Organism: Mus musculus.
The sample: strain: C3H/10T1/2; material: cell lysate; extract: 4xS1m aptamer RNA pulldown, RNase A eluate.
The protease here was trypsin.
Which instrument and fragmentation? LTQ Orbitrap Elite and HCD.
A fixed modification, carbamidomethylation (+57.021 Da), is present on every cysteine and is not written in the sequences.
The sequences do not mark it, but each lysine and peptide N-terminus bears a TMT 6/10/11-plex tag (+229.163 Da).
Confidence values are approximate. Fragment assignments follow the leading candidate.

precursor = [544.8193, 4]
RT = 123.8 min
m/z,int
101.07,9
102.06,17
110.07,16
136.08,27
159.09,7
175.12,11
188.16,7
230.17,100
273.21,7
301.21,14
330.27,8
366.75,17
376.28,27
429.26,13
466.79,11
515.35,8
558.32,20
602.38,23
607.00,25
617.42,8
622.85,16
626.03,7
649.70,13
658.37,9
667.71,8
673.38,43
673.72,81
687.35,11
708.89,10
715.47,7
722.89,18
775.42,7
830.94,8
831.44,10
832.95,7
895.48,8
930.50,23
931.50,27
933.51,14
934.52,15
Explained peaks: 230.17 -> tag ion, 376.28 -> y1, 602.38 -> y3-NH3, 558.32 -> b6++, 722.89 -> b9++, 366.75 -> y4++, 102.06 -> immonium E, 622.85 -> b7++, 301.21 -> b1, 429.26 -> b2, 466.79 -> y6++, 687.35 -> b4, 658.37 -> b8++, 101.07 -> immonium Q, 515.35 -> y2-NH3, 626.03 -> y12+++, 273.21 -> a1, 715.47 -> y4-NH3
Possible identities:
1. AQEEAKEAELSRK (prob. 99%)
Modified residues: only the fixed ones; Formula: C85[13C]12H165N22[15N]3O30; Explained intensity: 47%; Taxon: Mus musculus; Observed mass: 2175.248 Da; Order not shown by the fragments: A5-K6, L10-R12